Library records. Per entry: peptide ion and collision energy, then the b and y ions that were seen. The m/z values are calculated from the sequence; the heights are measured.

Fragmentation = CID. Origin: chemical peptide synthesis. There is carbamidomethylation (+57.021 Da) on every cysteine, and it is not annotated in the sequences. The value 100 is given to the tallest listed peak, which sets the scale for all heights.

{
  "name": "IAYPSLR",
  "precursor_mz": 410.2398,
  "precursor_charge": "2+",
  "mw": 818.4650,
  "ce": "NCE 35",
  "ms2": [[175.12, 1, "y1"], [185.13, 32, "b2"], [236.65, 1, "y4++"], [288.20, 1, "y2"], [318.18, 69, "y5++"], [348.19, 38, "b3"], [353.70, 1, "y6++"], [375.24, 2, "y3"], [445.24, 1, "b4"], [472.29, 84, "y4"], [532.28, 1, "b5"], [635.35, 100, "y5"], [645.36, 1, "b6"], [706.39, 11, "y6"]]
}

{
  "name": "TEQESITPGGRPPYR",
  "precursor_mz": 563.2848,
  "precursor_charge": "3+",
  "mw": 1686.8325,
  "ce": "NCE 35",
  "ms2": [[175.12, 1, "y1"], [218.12, 1, "y3++"], [231.10, 16, "b2"], [266.65, 1, "y4++"], [338.18, 1, "y2"], [344.70, 1, "y5++"], [359.16, 6, "b3"], [373.21, 1, "y6++"], [401.72, 2, "y7++"], [435.24, 1, "y3"], [450.25, 46, "y8++"], [488.20, 11, "b4"], [500.77, 69, "y9++"], [532.29, 4, "y4"], [557.31, 9, "y10++"], [575.23, 4, "b5"], [578.78, 1, "b11++"], [600.83, 42, "y11++"], [627.31, 1, "b12++"], [665.35, 50, "y12++"], [675.84, 1, "b13++"], [688.31, 9, "b6"], [688.39, 9, "y5"], [729.38, 100, "y13++"], [745.41, 1, "y6"], [757.37, 1, "b14++"], [789.36, 3, "b7"], [793.90, 1, "y14++"], [802.43, 1, "y7"], [886.42, 1, "b8"], [899.48, 1, "y8"], [943.44, 1, "b9"], [1000.46, 1, "b10"], [1000.53, 1, "y9"], [1156.56, 1, "b11"], [1253.61, 1, "b12"]]
}

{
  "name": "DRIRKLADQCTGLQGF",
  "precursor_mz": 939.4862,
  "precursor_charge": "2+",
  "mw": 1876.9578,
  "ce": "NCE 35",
  "ms2": [[272.14, 1, "b2"], [351.17, 3, "y3"], [385.22, 1, "b3"], [464.25, 1, "y4"], [484.79, 3, "b8++"], [521.27, 1, "y5"], [541.32, 3, "b4"], [548.81, 1, "b9++"], [622.32, 5, "y6"], [628.83, 2, "b10++"], [669.33, 2, "y12++"], [669.42, 2, "b5"], [679.35, 1, "b11++"], [707.86, 3, "b12++"], [747.38, 2, "y13++"], [764.41, 6, "b13++"], [782.35, 4, "y7"], [782.50, 4, "b6"], [803.92, 2, "y14++"], [828.44, 17, "b14++"], [853.54, 22, "b7"], [856.95, 20, "b15++"], [881.97, 100, "y15++"], [910.41, 48, "y8"], [968.56, 57, "b8"], [1025.44, 2, "y9"], [1096.47, 2, "y10"], [1096.62, 2, "b9"], [1209.56, 1, "y11"], [1256.65, 1, "b10"], [1337.65, 5, "y12"], [1414.72, 1, "b12"], [1493.75, 2, "y13"], [1606.84, 2, "y14"]]
}

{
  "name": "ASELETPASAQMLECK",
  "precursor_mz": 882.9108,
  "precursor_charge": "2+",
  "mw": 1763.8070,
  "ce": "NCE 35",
  "ms2": [[288.12, 1, "b3"], [307.14, 3, "y2"], [401.20, 2, "b4"], [436.19, 5, "y3"], [519.24, 1, "y9++"], [530.25, 5, "b5"], [549.27, 5, "y4"], [567.77, 3, "y10++"], [618.29, 2, "y11++"], [631.29, 13, "b6"], [680.31, 7, "y5"], [682.81, 1, "y12++"], [728.35, 1, "b7"], [739.35, 4, "y13++"], [799.38, 4, "b8"], [803.88, 2, "y14++"], [808.37, 7, "y6"], [847.39, 1, "y15++"], [879.41, 1, "y7"], [886.42, 1, "b9"], [957.45, 3, "b10"], [966.44, 11, "y8"], [1037.48, 4, "y9"], [1085.51, 3, "b11"], [1134.53, 100, "y10"], [1216.55, 4, "b12"], [1235.58, 38, "y11"], [1329.64, 7, "b13"], [1364.62, 11, "y12"], [1458.68, 5, "b14"], [1477.70, 1, "y13"], [1606.75, 1, "y14"], [1618.71, 1, "b15"]]
}